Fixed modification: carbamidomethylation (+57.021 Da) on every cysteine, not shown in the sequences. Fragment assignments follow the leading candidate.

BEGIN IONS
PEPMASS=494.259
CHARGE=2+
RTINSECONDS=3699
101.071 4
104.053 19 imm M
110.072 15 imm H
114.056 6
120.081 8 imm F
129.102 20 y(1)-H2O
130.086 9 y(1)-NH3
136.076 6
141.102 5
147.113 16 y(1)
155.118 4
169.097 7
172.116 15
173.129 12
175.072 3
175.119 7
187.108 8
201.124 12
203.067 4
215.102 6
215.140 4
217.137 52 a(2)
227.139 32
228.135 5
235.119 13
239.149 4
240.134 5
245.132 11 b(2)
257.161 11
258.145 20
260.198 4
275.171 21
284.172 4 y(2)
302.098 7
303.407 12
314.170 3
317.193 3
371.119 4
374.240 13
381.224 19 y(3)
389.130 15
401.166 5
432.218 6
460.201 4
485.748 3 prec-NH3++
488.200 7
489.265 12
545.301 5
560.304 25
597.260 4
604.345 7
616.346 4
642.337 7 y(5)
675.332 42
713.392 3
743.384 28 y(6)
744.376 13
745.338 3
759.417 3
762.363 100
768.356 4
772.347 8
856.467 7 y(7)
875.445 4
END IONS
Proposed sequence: MLTFNPHK (prob. 0.99)
Modifications: none
Theoretical neutral mass: 986.5008 Da
Precursor neutral mass: 986.503 Da
Probably mixed in: SLHTEEAPALDAAR (3+, m/z 494.25): y(1) 175.12, b(2) 201.12, y(3) 317.19, y(4) 432.22, y(5) 545.30, y(6) 616.35, y(7) 713.39, b(7) 768.36

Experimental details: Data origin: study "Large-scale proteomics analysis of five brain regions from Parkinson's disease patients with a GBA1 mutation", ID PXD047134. Organism(s): Homo sapiens. Tissue lysed in 5% SDS, S-Trap digestion with trypsin, nanoUPLC C18 (T3 HSS) 150 min gradient, Q Exactive HFX, data-dependent acquisition Top20. Enzyme: trypsin. Peptide fragmentation: HCD.